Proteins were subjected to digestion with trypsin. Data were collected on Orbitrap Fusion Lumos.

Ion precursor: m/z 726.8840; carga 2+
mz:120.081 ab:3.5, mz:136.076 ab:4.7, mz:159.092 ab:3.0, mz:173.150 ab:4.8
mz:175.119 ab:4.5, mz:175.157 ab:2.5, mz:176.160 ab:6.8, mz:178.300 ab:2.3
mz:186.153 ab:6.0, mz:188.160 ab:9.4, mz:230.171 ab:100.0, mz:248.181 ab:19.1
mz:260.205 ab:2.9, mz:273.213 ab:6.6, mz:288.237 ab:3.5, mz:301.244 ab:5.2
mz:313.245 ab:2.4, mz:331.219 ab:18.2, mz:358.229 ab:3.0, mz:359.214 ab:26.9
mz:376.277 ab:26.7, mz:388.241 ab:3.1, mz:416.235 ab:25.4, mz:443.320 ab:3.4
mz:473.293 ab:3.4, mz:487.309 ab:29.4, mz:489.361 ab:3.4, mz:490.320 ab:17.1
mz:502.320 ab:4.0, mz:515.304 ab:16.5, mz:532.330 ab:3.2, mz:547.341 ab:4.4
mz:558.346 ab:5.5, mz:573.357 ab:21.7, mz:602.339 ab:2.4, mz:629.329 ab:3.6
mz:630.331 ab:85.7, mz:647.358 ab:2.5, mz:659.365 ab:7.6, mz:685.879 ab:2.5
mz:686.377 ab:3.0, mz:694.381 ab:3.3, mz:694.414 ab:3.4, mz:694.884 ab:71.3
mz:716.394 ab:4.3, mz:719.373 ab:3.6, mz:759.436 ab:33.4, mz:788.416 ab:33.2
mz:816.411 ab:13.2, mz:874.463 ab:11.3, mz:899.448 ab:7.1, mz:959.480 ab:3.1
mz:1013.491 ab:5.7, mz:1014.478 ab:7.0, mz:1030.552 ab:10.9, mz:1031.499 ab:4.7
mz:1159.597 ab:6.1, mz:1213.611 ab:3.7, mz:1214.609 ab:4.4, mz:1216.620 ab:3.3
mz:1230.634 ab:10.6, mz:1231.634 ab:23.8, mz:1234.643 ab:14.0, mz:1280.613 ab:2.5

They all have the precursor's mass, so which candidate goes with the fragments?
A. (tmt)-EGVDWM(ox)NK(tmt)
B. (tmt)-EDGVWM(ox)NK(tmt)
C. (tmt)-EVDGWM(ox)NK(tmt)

Option A: (tmt)-EGVDWM(ox)NK(tmt). Matched b and y fragment ions: 7 for A, 5 for B and 5 for C.

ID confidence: 0.99
Ion assignments: y1 376.277, y2 490.320, b1 359.214, b2 416.235, b3 515.304, b4 630.331, b5 816.411, y2-NH3 473.293, y3-CH4SO 573.357, y4-CH4SO 759.436, y5-CH4SO 874.463, y7-CH4SO 1030.552, b6-CH4SO 899.448, b7-CH4SO 1013.491, a1 331.219, a2 388.241, a3 487.309, a4 602.339, a5 788.416, precursor-CH4SO++ 694.884, Imm-W 159.092, cleaved tag 230.171